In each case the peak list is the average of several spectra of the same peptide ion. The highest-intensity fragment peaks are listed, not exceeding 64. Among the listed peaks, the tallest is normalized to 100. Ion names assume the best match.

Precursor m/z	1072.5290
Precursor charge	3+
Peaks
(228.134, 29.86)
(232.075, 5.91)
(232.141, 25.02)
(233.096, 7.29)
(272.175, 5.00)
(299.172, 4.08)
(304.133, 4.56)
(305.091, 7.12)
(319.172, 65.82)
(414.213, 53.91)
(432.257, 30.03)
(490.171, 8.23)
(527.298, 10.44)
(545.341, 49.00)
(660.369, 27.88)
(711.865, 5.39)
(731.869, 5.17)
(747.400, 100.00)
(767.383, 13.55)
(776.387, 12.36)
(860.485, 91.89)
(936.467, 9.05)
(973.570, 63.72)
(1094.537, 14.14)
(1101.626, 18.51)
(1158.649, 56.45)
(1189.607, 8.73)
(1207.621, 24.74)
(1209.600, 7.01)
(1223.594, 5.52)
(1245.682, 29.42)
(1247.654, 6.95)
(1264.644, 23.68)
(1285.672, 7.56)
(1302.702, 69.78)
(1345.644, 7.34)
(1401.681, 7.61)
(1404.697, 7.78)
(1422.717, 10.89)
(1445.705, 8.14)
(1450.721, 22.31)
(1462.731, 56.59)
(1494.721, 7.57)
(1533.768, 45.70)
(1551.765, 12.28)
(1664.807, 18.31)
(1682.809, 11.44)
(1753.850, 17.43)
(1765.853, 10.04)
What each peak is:
| m/z | ion |
|---|---|
| 232.141 | y2 +GR |
| 319.172 | y3 +S |
| 432.257 | y4 +L |
| 545.341 | y5 +L |
| 660.369 | y6 +D |
| 747.400 | y7 +S |
| 860.485 | y8 +L |
| 973.570 | y9 +L |
| 1101.626 | y10 +Q |
| 1158.649 | y11 +G |
| 1245.682 | y12 +S |
| 1302.702 | y13 +G |
| 1462.731 | y14 +C[+57.0215] |
| 731.869 | y14²⁺ |
| 1533.768 | y15 +A |
| 767.383 | y15²⁺ |
| 1664.807 | y16 +M |
| 1765.853 | y17 +T |
| 1401.681 | y27²⁺ |
| 1494.721 | y28²⁺ +W |
| 228.134 | b2 +NL |
| 414.213 | b3 +W |
| 527.298 | b4 +L |
| 936.467 | b8 |
| 1094.537 | b10 +GT |
| 1207.621 | b11 +L |
| 1264.644 | b12 +G |
| 1450.721 | b13 +W |
| 1551.765 | b14 +T |
| 776.387 | b14²⁺ |
| 1682.809 | b15 +M |
| 1753.850 | b16 +A |
| 1285.672 | y13-NH3 |
| 1445.705 | y14-NH3 |
| 1189.607 | b11-H2O |
| 1422.717 | a13 |
| 232.075 | internal-AC[+57.0215] |
| 233.096 | internal-TM |
| 299.172 | internal-GQL |
| 304.133 | internal-TMA |
| 305.091 | internal-C[+57.0215]GS |
Ranking:
#1 NLWLNTGHGTLGWTMAC[+57.0215]GSGQLLSDLLSGR (99%)
Modifications: carbamidomethylation on C17
Elemental formula: C139H219N41O43S2
Share of listed intensity explained: 95%
Protein: D-amino acid dehydrogenase (dadA, P0A6J5)
Species: Escherichia coli
Order not fixed by the main ion series: N1-L2, N5-H8, G9-T10, G29-R30

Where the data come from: The sample was sourced from Escherichia coli. Fragmented using HCD.